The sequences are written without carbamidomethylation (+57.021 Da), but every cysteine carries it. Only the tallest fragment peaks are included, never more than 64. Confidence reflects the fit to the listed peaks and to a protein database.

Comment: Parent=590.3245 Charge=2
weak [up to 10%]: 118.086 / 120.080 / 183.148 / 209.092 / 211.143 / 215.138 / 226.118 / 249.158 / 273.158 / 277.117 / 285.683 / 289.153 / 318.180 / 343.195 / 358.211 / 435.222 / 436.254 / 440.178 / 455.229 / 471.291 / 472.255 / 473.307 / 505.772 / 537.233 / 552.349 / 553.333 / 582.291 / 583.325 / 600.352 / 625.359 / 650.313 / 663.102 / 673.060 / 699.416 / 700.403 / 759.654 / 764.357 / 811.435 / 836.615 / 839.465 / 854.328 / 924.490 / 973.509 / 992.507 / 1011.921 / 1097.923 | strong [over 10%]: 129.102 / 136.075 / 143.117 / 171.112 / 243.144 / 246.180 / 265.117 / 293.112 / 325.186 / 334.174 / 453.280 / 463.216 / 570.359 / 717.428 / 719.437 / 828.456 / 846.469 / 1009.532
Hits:
1. GLYEFPLNKV - near certain
Molecular formula: C57H86N12O15
Precursor error: +0.8 ppm
Explained intensity: 84%
Cleavages seen: 7 of 9
Source protein: tRNA (adenine(58)-N(1))-methyltransferase non-catalytic subunit TRM6 (TRMT6, Q9UJA5)
Location: 253-262
Peak annotations:
118.086 → y1
120.080 → immonium F
136.075 → immonium Y
143.117 → a2
171.112 → b2
183.148 → int. PL-CO
211.143 → int. PL
243.144 → int. NK
246.180 → y2
265.117 → int. YE-CO
277.117 → int. EF
285.683 → y5^2
293.112 → int. YE
325.186 → int. PLN
334.174 → b3
343.195 → y3-NH3
358.211 → int. FPL
435.222 → a4
440.178 → int. YEF
453.280 → int. PLNK
463.216 → b4
472.255 → int. FPLN
473.307 → y4
537.233 → int. YEFP
553.333 → y5-NH3
570.359 → y5
700.403 → y6-NH3
717.428 → y6
828.456 → y7-H2O
846.469 → y7
992.507 → y8-NH3
1009.532 → y8

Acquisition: Sample conditions: organism: Homo sapiens infected with Mycobacterium bovis BCG; strain: THP-1; material: macrophage-like cells (PMA-differentiated); treatment: infection with BCG-GFP; extract: HLA class I-bound peptides (W6/32 immunoprecipitation); fraction: pooled odd HPLC fractions. No digest: the peptides were measured without adding a protease. MS instrument: Orbitrap Fusion Lumos.